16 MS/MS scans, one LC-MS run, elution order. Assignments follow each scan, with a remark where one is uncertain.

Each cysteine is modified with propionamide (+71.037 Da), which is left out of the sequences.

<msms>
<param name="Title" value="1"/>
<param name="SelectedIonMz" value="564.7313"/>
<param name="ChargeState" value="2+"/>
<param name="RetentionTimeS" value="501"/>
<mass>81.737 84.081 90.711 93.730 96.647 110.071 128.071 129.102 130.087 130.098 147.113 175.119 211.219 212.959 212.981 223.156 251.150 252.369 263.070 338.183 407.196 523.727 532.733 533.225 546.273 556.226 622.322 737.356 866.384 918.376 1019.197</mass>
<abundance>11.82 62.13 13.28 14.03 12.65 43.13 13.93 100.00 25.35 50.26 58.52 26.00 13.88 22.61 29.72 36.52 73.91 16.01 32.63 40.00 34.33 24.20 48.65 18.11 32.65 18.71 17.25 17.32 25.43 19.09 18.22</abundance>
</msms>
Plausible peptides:
#1 M(ox)DEDSKMEK (confidence 0.99)
Matched intensity: 41%
Fragment matches: 147.113 (y1); 407.196 (y3); 622.322 (y5); 737.356 (y6); 263.070 (b2); 129.102 (y1-H2O); 130.087 (y1-NH3); 532.733 (p-CH4SO++); 84.081 (imm. K-NH3)

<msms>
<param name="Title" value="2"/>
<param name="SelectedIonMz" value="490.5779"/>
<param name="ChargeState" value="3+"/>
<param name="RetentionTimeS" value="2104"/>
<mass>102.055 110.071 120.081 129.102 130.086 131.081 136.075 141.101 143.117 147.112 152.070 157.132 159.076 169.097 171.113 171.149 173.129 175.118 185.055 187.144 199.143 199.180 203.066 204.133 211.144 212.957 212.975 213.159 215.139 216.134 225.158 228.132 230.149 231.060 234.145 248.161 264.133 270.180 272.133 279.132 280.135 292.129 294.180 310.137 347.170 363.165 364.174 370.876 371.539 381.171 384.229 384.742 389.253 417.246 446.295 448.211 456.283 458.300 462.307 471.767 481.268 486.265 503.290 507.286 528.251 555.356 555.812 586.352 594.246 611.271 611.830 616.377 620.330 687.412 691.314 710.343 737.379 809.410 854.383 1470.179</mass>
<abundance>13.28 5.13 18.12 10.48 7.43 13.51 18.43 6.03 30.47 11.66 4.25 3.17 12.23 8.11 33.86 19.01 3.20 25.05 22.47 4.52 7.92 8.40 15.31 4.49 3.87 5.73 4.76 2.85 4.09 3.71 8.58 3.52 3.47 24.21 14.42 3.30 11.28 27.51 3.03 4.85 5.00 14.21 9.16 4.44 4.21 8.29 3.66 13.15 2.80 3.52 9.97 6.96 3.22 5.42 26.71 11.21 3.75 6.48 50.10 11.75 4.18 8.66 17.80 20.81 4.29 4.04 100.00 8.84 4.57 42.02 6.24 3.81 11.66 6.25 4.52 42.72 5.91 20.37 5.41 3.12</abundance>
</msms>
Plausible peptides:
#1 DDEPACGRPLGIR (confidence 0.99)
Matched intensity: 26%
Fragment matches: 175.118 (y1); 458.300 (y4); 555.356 (y5); 384.742 (y7++); 471.767 (y8++); 507.286 (y9++); 555.812 (y10++); 370.876 (y10+++); 620.330 (y11++); 231.060 (b2); 203.066 (a2); 102.055 (imm. E)
Looks chimeric with: GIVVYTGDR (2+), giving 171.113 (b2); 270.180 (b3); 448.211 (y4); 611.271 (y5); 710.343 (y6); 809.410 (y7)

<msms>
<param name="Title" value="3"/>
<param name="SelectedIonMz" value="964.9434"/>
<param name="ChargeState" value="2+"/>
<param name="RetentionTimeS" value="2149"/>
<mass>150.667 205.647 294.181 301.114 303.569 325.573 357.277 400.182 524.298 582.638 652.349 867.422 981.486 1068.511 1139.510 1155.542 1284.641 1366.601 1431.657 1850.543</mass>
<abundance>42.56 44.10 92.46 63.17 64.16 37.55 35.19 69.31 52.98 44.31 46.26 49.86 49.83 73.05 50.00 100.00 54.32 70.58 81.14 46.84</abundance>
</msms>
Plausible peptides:
#1 VNGEVM(ox)QSSNTNQMVFK (confidence 0.99)
Matched intensity: 47%
Fragment matches: 294.181 (y2); 524.298 (y4); 652.349 (y5); 981.486 (y8); 1068.511 (y9); 1155.542 (y10); 400.182 (b4); 301.114 (NGE internal)

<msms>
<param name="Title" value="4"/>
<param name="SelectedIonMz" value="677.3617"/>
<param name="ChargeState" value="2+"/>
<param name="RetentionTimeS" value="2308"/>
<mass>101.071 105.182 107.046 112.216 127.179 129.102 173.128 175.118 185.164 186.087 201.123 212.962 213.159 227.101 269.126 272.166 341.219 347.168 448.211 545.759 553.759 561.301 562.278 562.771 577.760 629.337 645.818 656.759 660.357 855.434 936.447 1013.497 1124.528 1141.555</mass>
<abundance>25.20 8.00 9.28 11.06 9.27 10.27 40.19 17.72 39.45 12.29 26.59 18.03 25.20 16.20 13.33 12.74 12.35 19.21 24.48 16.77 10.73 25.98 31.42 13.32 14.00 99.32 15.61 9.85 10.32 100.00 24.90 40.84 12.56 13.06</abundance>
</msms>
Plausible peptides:
#1 LVQGTPEPPYPR (confidence 0.90)
Matched intensity: 60%
Fragment matches: 175.118 (y1); 272.166 (y2); 629.337 (y5); 855.434 (y7); 1013.497 (y9); 1141.555 (y10); 213.159 (b2); 341.219 (b3); 1124.528 (y10-NH3); 562.278 (y10-H2O++); 562.771 (y10-NH3++); 185.164 (a2); 186.087 (QG internal); 227.101 (PE internal); 101.071 (imm. Q)

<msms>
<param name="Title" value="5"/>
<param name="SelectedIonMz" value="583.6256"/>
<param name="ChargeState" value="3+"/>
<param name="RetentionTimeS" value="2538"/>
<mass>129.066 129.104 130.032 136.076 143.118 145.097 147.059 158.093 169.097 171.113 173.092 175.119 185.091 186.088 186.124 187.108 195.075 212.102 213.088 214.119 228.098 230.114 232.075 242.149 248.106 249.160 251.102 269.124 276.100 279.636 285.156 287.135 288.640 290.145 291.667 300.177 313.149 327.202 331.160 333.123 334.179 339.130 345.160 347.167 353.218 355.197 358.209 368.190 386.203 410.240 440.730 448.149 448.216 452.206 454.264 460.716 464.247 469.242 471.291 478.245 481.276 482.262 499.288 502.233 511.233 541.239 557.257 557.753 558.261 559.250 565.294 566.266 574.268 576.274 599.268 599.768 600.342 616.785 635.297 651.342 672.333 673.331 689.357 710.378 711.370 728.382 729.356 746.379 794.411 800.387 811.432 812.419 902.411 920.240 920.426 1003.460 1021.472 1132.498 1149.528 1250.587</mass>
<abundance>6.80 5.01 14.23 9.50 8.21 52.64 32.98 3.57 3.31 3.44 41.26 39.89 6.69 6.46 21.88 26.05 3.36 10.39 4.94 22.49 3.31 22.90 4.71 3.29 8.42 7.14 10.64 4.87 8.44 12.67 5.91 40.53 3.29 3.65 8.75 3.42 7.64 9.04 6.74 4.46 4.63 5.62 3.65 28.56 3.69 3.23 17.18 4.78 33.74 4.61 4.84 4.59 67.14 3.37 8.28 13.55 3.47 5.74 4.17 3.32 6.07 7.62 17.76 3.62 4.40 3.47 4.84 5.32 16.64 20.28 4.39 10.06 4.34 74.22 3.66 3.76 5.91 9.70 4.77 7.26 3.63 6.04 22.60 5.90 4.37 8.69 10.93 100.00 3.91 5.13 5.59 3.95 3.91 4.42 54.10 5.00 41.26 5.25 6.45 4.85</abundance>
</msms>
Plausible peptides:
#1 TANVLTQTCGLQTGDR (confidence 0.99)
Matched intensity: 78%
Fragment matches: 175.119 (y1); 290.145 (y2); 347.167 (y3); 448.216 (y4); 576.274 (y5); 288.640 (y5++); 689.357 (y6); 746.379 (y7); 920.426 (y8); 460.716 (y8++); 1021.472 (y9); 1149.528 (y10); 1250.587 (y11); 173.092 (b2); 287.135 (b3); 386.203 (b4); 499.288 (b5); 158.093 (y1-NH3); 558.261 (y5-H2O); 559.250 (y5-NH3); 279.636 (y5-H2O++); 672.333 (y6-NH3); 729.356 (y7-NH3); 902.411 (y8-H2O); 452.206 (y8-NH3++); 1003.460 (y9-H2O); 502.233 (y9-H2O++); 1132.498 (y10-NH3); 566.266 (y10-H2O++); 616.785 (y11-H2O++); 673.331 (y12-H2O++); 269.124 (b3-H2O); 368.190 (b4-H2O); 481.276 (b5-H2O); 482.262 (b5-NH3); 710.378 (b7-H2O); 711.370 (b7-NH3); 811.432 (b8-H2O); 812.419 (b8-NH3); 145.097 (a2); 358.209 (a4); 471.291 (a5); 143.118 (GL-CO internal); 171.113 (GL internal); 186.088 (AN internal); 186.124 (NV-CO internal); 212.102 (TQ-H2O internal); 214.119 (NV internal); 230.114 (TQ internal); 232.075 (CG internal); 242.149 (LQ internal); 248.106 (TC-CO internal); 276.100 (TC internal); 285.156 (ANV internal); 313.149 (TQT-H2O internal); 327.202 (NVL internal); 331.160 (TQT internal); 333.123 (TCG internal); 345.160 (CGL internal)

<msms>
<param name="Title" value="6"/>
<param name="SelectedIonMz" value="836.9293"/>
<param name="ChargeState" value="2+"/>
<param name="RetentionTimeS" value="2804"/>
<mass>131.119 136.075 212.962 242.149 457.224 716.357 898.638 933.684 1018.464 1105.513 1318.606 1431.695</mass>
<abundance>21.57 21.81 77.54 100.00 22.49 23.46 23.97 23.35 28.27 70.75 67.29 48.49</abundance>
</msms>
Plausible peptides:
#1 IQLGGVSEQTEDLQR (confidence 0.90)
Matched intensity: 64%
Fragment matches: 1018.464 (y8); 1105.513 (y9); 1318.606 (y12); 1431.695 (y13); 716.357 (y13++); 242.149 (b2)

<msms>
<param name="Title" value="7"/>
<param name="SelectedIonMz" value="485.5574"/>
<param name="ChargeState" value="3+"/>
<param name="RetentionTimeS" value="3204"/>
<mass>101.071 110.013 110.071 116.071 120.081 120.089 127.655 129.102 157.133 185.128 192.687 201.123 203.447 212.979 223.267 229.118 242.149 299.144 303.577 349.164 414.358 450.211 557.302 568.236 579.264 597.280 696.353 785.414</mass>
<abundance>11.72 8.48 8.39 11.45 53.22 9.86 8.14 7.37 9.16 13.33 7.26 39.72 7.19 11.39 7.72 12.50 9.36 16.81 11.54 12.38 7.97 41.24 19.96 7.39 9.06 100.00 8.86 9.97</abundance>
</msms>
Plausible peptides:
#1 DLQEDTGVFTCR (confidence 0.90)
Matched intensity: 65%
Fragment matches: 349.164 (y2); 450.211 (y3); 597.280 (y4); 299.144 (y4++); 696.353 (y5); 229.118 (b2); 579.264 (y4-H2O); 201.123 (a2); 242.149 (LQ internal); 101.071 (imm. Q); 120.081 (imm. F)

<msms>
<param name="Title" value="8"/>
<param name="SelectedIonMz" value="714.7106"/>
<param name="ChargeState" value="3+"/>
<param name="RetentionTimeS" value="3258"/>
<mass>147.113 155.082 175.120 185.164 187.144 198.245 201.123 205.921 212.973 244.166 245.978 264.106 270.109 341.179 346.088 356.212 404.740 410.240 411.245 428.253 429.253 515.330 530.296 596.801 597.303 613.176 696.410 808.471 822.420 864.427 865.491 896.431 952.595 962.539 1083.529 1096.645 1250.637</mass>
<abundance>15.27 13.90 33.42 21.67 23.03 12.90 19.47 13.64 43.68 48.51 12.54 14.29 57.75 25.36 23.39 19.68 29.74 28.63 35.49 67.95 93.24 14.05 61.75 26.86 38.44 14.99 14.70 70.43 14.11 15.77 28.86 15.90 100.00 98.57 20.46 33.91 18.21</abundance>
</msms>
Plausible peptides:
#1 LPNLSSPSTEGPPGPPPGTALR (confidence 0.90)
Matched intensity: 29%
Fragment matches: 175.120 (y1); 356.212 (y7++); 808.471 (y8); 404.740 (y8++); 865.491 (y9); 962.539 (y10); 530.296 (y11++); 1083.529 (b11)

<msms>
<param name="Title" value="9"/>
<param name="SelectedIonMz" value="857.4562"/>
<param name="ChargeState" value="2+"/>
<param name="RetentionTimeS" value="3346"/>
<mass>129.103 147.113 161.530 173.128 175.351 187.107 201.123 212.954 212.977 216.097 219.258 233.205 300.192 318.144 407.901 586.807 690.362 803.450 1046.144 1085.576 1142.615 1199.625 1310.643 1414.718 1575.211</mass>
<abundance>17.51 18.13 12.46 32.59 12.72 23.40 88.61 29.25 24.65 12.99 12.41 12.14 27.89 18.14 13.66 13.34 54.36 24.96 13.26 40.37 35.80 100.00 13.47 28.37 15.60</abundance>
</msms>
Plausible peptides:
#1 SLVSQGGPNAISEDVLK (confidence 0.99)
Matched intensity: 67%
Fragment matches: 147.113 (y1); 690.362 (y6); 803.450 (y7); 1085.576 (y10); 1199.625 (y12); 1414.718 (y14); 201.123 (b2); 300.192 (b3); 129.103 (y1-H2O); 173.128 (a2); 187.107 (VS internal); 216.097 (SQ internal)

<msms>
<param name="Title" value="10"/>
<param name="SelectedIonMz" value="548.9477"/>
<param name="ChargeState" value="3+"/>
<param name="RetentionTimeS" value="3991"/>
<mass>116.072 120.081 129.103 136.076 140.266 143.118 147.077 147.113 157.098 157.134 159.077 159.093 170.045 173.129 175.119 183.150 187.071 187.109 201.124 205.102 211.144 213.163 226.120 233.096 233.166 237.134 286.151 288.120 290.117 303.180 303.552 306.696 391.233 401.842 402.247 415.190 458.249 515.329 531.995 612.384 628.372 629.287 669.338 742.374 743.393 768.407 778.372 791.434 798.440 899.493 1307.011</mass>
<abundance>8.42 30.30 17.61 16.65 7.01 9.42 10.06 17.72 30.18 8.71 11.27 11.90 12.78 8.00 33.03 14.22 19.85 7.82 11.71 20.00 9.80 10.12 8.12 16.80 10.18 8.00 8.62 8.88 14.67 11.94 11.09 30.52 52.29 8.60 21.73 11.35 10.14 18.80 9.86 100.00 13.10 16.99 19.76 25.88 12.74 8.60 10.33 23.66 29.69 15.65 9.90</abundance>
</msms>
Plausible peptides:
#1 TMGIDDLTGEPLVQR (confidence 0.99)
Matched intensity: 38%
Fragment matches: 175.119 (y1); 303.180 (y2); 402.247 (y3); 515.329 (y4); 612.384 (y5); 306.696 (y5++); 798.440 (y7); 899.493 (y8); 233.096 (b2); 290.117 (b3); 286.151 (y2-NH3); 205.102 (a2); 288.120 (TGE internal)
Looks chimeric with: KAQDEGLLSDVVPFK (3+), giving 147.113 (y1); 391.233 (y3); 629.287 (b6); 742.374 (b7); 791.434 (y7)

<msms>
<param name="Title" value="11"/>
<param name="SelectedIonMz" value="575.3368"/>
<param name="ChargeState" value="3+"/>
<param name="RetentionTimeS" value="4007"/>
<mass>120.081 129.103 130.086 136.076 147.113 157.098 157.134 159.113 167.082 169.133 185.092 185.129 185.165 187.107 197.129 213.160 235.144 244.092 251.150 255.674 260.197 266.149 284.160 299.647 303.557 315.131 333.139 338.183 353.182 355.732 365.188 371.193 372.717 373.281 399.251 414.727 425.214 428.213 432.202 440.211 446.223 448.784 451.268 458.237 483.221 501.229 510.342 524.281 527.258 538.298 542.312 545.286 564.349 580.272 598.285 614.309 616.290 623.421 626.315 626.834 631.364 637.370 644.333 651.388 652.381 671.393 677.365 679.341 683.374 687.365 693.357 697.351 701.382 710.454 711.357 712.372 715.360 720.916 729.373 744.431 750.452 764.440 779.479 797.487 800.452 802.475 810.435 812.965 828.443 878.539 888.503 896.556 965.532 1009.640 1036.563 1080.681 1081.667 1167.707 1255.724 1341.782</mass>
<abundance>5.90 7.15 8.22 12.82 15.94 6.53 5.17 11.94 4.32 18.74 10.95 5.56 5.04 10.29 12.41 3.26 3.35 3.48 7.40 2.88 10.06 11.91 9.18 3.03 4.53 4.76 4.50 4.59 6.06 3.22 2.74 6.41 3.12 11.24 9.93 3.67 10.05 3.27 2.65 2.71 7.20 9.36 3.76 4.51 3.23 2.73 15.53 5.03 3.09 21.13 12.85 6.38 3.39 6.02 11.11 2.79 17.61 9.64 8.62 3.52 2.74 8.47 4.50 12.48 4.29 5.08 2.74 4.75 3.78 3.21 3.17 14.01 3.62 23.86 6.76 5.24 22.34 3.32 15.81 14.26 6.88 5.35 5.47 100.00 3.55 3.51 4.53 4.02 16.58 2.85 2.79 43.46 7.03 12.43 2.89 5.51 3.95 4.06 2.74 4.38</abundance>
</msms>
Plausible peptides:
#1 VPSVSSSALVSSLHLLK (confidence 0.99)
Matched intensity: 67%
Fragment matches: 147.113 (y1); 260.197 (y2); 373.281 (y3); 510.342 (y4); 255.674 (y4++); 623.421 (y5); 710.454 (y6); 355.732 (y6++); 797.487 (y7); 399.251 (y7++); 896.556 (y8); 448.784 (y8++); 1009.640 (y9); 1080.681 (y10); 1167.707 (y11); 1341.782 (y13); 671.393 (y13++); 720.916 (y14++); 764.440 (y15++); 812.965 (y16++); 542.312 (y16+++); 197.129 (b2); 284.160 (b3); 644.333 (b7); 715.360 (b8); 828.443 (b9); 129.103 (y1-H2O); 130.086 (y1-NH3); 779.479 (y7-H2O); 878.539 (y8-H2O); 266.149 (b3-H2O); 626.315 (b7-H2O); 697.351 (b8-H2O); 810.435 (b9-H2O); 169.133 (a2); 687.365 (a8); 800.452 (a9); 157.098 (PS-CO internal); 157.134 (AL-CO internal); 159.113 (SV-CO internal); 167.082 (PS-H2O internal); 185.092 (PS internal); 185.129 (AL internal); 185.165 (LV-CO internal); 187.107 (SV internal); 213.160 (LV internal); 251.150 (LH internal); 333.139 (SSSA internal); 338.183 (SLH internal); 371.193 (PSVS internal); 425.214 (SSLH internal); 451.268 (SLHL internal)

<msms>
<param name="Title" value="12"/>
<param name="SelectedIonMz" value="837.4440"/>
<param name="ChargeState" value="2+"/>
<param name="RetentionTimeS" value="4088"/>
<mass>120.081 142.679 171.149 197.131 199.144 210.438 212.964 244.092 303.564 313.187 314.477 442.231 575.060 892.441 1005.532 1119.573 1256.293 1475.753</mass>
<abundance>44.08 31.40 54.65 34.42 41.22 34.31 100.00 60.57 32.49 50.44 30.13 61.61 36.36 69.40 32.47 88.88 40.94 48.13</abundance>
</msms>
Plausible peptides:
#1 VVNEINIEDLCLTK (confidence 0.90)
Matched intensity: 57%
Fragment matches: 892.441 (y7); 1005.532 (y8); 1119.573 (y9); 1475.753 (y12); 199.144 (b2); 313.187 (b3); 442.231 (b4); 171.149 (a2); 244.092 (NE internal)

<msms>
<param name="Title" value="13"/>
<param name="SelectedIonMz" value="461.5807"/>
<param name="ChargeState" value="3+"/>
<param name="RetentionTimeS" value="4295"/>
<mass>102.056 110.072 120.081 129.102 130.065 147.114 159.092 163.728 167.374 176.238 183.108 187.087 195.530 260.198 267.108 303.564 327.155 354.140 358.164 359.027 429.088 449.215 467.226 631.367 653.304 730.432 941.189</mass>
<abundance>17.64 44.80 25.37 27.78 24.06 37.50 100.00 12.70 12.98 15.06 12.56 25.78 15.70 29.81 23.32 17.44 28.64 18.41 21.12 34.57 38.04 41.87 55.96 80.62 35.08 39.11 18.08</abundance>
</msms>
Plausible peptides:
#1 HESLWVEELLK (confidence 0.99)
Matched intensity: 70%
Fragment matches: 147.114 (y1); 260.198 (y2); 631.367 (y5); 730.432 (y6); 267.108 (b2); 354.140 (b3); 467.226 (b4); 653.304 (b5); 327.155 (b5++); 129.102 (y1-H2O); 449.215 (b4-H2O); 358.164 (VEE internal); 102.056 (imm. E); 110.072 (imm. H); 159.092 (imm. W)

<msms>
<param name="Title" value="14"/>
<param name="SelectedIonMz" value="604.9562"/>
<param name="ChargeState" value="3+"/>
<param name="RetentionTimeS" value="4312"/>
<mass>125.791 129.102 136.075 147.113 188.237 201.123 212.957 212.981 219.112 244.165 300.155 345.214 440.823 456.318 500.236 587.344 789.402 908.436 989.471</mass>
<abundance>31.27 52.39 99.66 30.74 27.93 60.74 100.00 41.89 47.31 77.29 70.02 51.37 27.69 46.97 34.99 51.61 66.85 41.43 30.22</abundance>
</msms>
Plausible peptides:
#1 ADLFYDVEASDLETPK (confidence 0.90)
Matched intensity: 54%
Fragment matches: 147.113 (y1); 244.165 (y2); 345.214 (y3); 587.344 (y5); 789.402 (y7); 989.471 (y9); 300.155 (b3); 129.102 (y1-H2O); 136.075 (imm. Y)

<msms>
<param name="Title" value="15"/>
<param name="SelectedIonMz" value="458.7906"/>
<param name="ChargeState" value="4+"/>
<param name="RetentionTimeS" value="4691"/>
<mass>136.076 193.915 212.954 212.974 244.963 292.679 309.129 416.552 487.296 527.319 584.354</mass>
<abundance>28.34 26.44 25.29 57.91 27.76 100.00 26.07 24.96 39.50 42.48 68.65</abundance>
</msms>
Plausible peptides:
#1 KVVEAVPVLLSIPGLAAR (confidence 0.60)
Fragment matches: 487.296 (y5); 584.354 (y6); 292.679 (y6++); 527.319 (b5)

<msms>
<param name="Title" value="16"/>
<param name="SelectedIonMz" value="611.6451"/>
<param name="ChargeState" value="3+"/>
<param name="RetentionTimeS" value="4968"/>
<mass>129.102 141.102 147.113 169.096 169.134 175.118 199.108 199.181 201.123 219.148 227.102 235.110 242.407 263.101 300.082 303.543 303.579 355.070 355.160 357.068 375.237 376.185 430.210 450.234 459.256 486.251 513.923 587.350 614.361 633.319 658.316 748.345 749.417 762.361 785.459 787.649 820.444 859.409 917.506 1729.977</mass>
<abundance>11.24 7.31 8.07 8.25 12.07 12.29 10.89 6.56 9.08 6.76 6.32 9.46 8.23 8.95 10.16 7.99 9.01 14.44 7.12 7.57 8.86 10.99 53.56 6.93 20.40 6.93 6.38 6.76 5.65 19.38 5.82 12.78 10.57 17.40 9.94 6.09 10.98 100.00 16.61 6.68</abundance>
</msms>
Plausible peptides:
#1 EGVSLFDLLPEEESLR (confidence 0.90)
Matched intensity: 54%
Fragment matches: 175.118 (y1); 375.237 (y3); 762.361 (y6); 859.409 (y7); 430.210 (y7++); 486.251 (b5); 633.319 (b6); 748.345 (b7); 355.160 (b4-H2O); 199.108 (PE-CO internal); 201.123 (SL internal); 227.102 (PE internal); 263.101 (FD internal); 376.185 (LFD internal)

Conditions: Sample organism: Bos taurus. Experimental condition: strain: German Holstein; material: kidney cortex and medulla; medium: total mixed ration, 15% crude protein. Proteins were proteolysed with trypsin. Which instrument? Q Exactive HF.